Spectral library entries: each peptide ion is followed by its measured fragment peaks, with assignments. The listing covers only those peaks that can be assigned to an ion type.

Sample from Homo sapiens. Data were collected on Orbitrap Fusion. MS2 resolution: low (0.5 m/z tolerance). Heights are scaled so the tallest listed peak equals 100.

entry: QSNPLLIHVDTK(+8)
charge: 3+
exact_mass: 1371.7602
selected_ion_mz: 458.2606
"m/z","RA","assignment"
"137.1","100","y1-H2O"
"155.0","53","y1"
"198.1","16","b2-H2O"
"256.1","60","y2"
"302.1","17","a3"
"312.2","37","b3-H2O"
"327.5","14","b6++"
"371.2","19","y3"
"409.2","18","b4-H2O"
"470.2","17","y4"
"522.3","25","y9++ or b5-H2O"
"607.4","43","y5"
"720.4","23","y6"
"946.5","14","y8"
Probability: 99%

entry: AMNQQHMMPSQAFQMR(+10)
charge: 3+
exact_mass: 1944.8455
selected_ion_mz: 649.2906
"m/z","RA","assignment"
"175.0","39","a2"
"185.1","37","y1"
"203.0","14","b2"
"316.1","13","y2"
"444.2","16","y3"
"591.3","43","y4"
"592.3","20","y4 M+1"
"662.3","51","y5"
"663.4","16","y5 M+1"
"710.3","24","b6"
"790.3","29","y6"
"791.3","13","y6 M+1"
"841.3","24","b7"
"842.3","15","b7 M+1"
"877.4","38","y7"
"878.4","16","y7 M+1"
"956.5","21","y8-H2O"
"957.4","14","y8-H2O M+1"
"972.4","31","b8"
"973.3","15","b8 M+1"
"974.4","100","y8"
"975.4","41","y8 M+1"
"1105.4","23","y9"
"1106.5","13","y9 M+1"
"1236.4","19","y10"
"1237.4","13","y10 M+1"
Probability: 99%

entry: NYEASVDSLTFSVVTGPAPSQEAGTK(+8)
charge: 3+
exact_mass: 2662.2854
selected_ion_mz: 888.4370
"m/z","RA","assignment"
"250.1","48","a2"
"261.1","15","b2-NH3"
"278.1","44","b2"
"313.2","17","y3"
"384.2","17","y4"
"407.1","30","b3"
"413.4","34","y8++"
"461.1","15","b4-NH3"
"478.1","19","b4"
"497.4","16","y10++"
"513.3","21","y5"
"728.3","14","y7"
"825.4","100","y8"
"826.3","52","y8 M+1"
"961.4","16","b9-H2O"
"962.3","16","b9-NH3"
"976.5","15","y10-NH3"
"993.4","80","y10"
"994.4","50","y10 M+1"
"1033.5","24","y11-NH3"
"1050.4","64","y11"
"1051.4","44","y11 M+1"
"1062.5","15","b10-H2O"
"1134.5","17","y12-NH3"
"1151.5","61","y12"
"1152.5","46","y12 M+1"
"1204.6","15","b24++"
"1250.6","28","y13"
"1251.6","22","y13 M+1"
Probability: 99%

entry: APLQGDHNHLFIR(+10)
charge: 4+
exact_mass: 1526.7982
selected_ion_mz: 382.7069
"m/z","RA","assignment"
"141.1","25","a2"
"167.0","20","y1-H2O"
"169.1","33","b2"
"185.1","100","y1"
"223.1","32","y3++"
"298.2","45","y2"
"393.2","26","b4-NH3"
"405.2","17","y6++"
"410.2","15","b4"
"427.3","14","y3-H2O"
"445.3","93","y3"
"446.2","24","y3 M+1"
"473.8","19","y7++"
"558.3","56","y4"
"564.2","14","b6-H2O"
"695.4","45","y5"
"696.4","14","y5 M+1"
"809.4","39","y6"
"810.4","17","y6 M+1"
"946.5","15","y7"
Probability: 99%

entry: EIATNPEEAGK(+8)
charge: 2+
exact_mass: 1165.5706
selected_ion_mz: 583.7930
"m/z","RA","assignment"
"137.1","34","y1-H2O"
"155.1","29","y1"
"195.1","12","y2-NH3"
"212.1","15","y2"
"215.1","100","a2"
"225.1","14","b2-H2O"
"243.1","20","b2"
"283.2","18","y3"
"296.1","13","b3-H2O"
"397.2","11","b4-H2O"
"412.2","20","y4"
"427.2","16","y8++"
"541.2","14","y5"
"620.3","11","y6-H2O"
"638.3","92","y6"
"639.3","28","y6 M+1"
"752.3","31","y7"
"753.3","11","y7 M+1"
"853.4","27","y8"
"854.4","12","y8 M+1"
"924.4","39","y9"
"925.3","23","y9 M+1"
Probability: 99%

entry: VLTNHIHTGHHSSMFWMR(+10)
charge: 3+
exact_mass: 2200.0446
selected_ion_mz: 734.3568
"m/z","RA","assignment"
"185.2","100","y1 or a2"
"213.2","28","b2"
"283.1","23","b5++"
"371.2","15","b10+++"
"546.3","49","y13+++ or y8++"
"565.3","17","b5"
"678.3","15","b6"
"694.0","24","y11++"
"701.4","25","y17+++"
"728.6","20","prec-H2O+++"
"753.4","31","y12-H2O++"
"762.4","50","y12++"
"867.3","64","y6"
"887.5","25","y14++"
"954.4","93","y7"
"955.4","49","y7 M+1"
"985.9","21","y16-H2O++"
"995.5","29","y16++"
"1091.4","37","y8"
"1092.4","30","y8 M+1"
"1285.5","19","y10"
"1386.5","18","y11"
"1523.5","16","y12"
"1524.5","15","y12 M+1"
Probability: 99%